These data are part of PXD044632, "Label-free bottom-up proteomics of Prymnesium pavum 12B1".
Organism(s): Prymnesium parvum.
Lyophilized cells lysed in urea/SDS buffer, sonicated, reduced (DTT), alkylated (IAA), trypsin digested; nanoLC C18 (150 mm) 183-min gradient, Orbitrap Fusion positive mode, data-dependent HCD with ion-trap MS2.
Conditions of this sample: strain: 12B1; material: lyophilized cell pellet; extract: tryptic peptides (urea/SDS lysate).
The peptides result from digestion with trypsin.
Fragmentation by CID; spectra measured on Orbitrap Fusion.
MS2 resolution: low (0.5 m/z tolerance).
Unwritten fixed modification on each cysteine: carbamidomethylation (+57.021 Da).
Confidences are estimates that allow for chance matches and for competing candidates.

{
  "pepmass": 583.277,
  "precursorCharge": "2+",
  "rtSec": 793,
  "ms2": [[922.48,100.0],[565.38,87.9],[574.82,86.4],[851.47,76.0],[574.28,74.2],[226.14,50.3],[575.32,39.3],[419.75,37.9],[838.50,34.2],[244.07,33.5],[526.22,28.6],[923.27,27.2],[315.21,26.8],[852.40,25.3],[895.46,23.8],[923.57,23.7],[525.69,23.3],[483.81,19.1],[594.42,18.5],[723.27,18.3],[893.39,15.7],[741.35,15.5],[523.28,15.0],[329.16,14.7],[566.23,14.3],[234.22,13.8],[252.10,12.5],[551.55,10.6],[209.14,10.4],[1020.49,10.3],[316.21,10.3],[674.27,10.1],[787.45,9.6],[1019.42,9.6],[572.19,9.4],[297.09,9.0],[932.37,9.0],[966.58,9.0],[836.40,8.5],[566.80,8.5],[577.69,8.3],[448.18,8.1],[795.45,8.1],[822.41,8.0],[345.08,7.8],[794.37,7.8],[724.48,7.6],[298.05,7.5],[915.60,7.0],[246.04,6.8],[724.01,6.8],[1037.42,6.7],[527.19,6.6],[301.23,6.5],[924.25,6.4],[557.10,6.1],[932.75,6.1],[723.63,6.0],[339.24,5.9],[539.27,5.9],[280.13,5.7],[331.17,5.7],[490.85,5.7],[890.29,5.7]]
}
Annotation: 234.22 [y2 +SK]; 523.28 [y5 +SAM]; 594.42 [y6 +A]; 723.27 [y7 +E]; 794.37 [y8 +A]; 851.47 [y9 +G]; 922.48 [y10 +A]; 244.07 [b2 +DK]; 315.21 [b3 +A]; 572.19 [b6 +GAE]; 932.37 [b10]; 1019.42 [b11 +S]; 226.14 [b2-H2O]; 574.28 [p-H2O++]; 852.40 [y9 isotope]
Putative peptide: DKAGAEASAMSK (99%)
Mods: none | Chemical formula: C46H80N14O19S | Calculated monoisotopic mass: 1164.5445 Da | Explained intensity: 39% | Protein match: Methyl-accepting transducer domain-containing protein (AB1Y20_013149, A0AB34IMR1) | Location: 1773-1784 | Neutral mass: 1164.539 Da